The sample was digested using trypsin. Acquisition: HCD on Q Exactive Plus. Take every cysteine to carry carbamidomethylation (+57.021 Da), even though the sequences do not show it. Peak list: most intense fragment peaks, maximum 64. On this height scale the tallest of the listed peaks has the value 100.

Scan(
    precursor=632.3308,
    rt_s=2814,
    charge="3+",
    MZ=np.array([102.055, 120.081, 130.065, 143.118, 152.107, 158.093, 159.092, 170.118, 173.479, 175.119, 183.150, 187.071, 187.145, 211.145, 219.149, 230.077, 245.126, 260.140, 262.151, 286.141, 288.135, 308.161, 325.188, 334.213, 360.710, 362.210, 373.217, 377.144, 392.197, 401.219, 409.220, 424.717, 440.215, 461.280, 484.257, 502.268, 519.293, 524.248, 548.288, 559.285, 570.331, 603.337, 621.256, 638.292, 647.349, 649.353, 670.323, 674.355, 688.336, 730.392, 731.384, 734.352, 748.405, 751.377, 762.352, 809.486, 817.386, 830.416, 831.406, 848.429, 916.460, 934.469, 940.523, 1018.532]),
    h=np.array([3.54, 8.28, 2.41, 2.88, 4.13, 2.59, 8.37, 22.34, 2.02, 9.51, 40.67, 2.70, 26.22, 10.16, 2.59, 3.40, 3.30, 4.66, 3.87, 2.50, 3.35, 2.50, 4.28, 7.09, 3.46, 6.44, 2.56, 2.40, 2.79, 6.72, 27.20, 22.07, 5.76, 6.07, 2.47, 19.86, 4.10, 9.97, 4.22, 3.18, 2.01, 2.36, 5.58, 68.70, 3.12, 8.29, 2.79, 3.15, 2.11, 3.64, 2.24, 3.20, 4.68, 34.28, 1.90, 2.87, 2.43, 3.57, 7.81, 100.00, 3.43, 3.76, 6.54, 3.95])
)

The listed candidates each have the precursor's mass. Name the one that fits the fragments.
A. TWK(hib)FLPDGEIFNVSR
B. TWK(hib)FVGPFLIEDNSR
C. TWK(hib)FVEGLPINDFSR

C, which is TWK(hib)FVEGLPINDFSR. A count of matched b and y ions gives 4 for A, 5 for B and 13 for C.

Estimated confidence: 90%
Annotation: imm E = 102.055, imm F = 120.081, y_1-17 = 158.093, imm W = 159.092, y_1 = 175.119, int. LP-28 = 183.150, int. EG = 187.071, int. LP = 211.145, int. ND = 230.077, y_2-17 = 245.126, a_2 = 260.140, y_2 = 262.151, int. VEG = 286.141, b_2 = 288.135, int. PIN = 325.188, int. K(hib)F-28 = 334.213, int. K(hib)F = 362.210, int. NDF = 377.144, y_3-17 = 392.197, int. WK(hib) = 401.219, y_3 = 409.220, y_7^2 = 424.717, int. PIND = 440.215, int. K(hib)FV = 461.280, b_3-18 = 484.257, b_3 = 502.268, y_4 = 524.248, int. WK(hib)F = 548.288, y_5 = 638.292, b_5-18 = 730.392, b_5-17 = 731.384, y_6-17 = 734.352, b_5 = 748.405, y_6 = 751.377, y_7-18 = 830.416, y_7-17 = 831.406, y_7 = 848.429, b_7-18 = 916.460, b_7 = 934.469, y_9 = 1018.532